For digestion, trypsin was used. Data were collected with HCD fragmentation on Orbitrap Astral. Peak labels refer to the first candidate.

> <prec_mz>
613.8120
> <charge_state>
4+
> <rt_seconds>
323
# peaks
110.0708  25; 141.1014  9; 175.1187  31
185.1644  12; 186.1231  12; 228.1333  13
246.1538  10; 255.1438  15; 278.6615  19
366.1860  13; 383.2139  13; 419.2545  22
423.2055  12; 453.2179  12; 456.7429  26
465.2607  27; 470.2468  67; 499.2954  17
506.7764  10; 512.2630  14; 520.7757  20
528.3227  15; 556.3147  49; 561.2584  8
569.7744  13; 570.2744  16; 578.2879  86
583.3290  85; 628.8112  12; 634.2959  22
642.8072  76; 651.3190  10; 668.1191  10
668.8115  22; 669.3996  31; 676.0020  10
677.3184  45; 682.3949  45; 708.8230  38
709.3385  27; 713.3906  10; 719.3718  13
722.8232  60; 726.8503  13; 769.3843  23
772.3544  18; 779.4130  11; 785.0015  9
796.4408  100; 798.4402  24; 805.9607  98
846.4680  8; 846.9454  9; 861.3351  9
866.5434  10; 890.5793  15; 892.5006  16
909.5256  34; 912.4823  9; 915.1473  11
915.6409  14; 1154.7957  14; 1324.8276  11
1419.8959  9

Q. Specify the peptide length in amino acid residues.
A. Length: 18 residues.

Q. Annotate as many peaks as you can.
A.
y1 +R 175.1187
y2 +A 246.1538
y3 +H 383.2139
y4 +S 470.2468
y5 +I 583.3290
y6 +V 682.3949
y7 +N 796.4408
y8 +L 909.5256
b1 +(+304.21)-N 419.2545
b2 +H 556.3147
b2^2+ 278.6615
b3 +I 669.3996
b4 +E 798.4402
b5 +N 912.4823
b5^2+ 456.7429
b6^2+ +Q 520.7757
b7^2+ +D 578.2879
b8^2+ +E 642.8072
b9^2+ +C(+57.02) 722.8232
b10^2+ +V 772.3544
y3-17 366.1860
y4-17 453.2179
y7-17 779.4130
y8-17 892.5006
b6-17^2+ 512.2630
b7-17^2+ 569.7744
b8-17^2+ 634.2959
a2 528.3227
internal LN 228.1333
imm. H 110.0708
b7-17^2+ 13C 570.2744

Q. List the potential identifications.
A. (+304.21)-NHIENQDEC(+57.02)VLNVISHAR - very high, 99%